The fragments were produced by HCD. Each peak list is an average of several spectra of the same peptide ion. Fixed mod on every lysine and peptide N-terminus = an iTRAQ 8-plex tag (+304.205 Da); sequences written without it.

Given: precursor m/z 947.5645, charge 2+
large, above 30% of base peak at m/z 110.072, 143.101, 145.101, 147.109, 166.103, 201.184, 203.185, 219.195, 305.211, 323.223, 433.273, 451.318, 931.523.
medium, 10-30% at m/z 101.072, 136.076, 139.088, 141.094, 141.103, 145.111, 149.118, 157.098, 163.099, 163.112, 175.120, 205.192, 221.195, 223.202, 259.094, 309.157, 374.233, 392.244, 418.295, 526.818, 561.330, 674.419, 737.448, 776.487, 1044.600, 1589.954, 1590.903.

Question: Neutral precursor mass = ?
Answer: First m/z − 1.00728, then × 2: 1893.114 Da.

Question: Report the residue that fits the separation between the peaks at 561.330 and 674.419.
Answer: The distance between the peaks is 113.089, which fits the residue mass of leucine or isoleucine (L/I), 113.084.

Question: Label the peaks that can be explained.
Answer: 101.07 = immonium Q, 305.21 = intact tag, 433.27 = b1, 451.32 = y1, 561.33 = b2, 674.42 = b3, 737.45 = y4, 931.52 = b5, 1044.60 = b6

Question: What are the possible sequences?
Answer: {"QQLQEILSQAK": "99%"}

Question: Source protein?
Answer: Membrane-bound lytic murein transglycosylase B (mltB, P41052), residues 76 to 86.

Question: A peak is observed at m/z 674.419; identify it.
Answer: You are looking at b3 at m/z 674.419, which corresponds to the first 3 residues (QQL), charge 1+.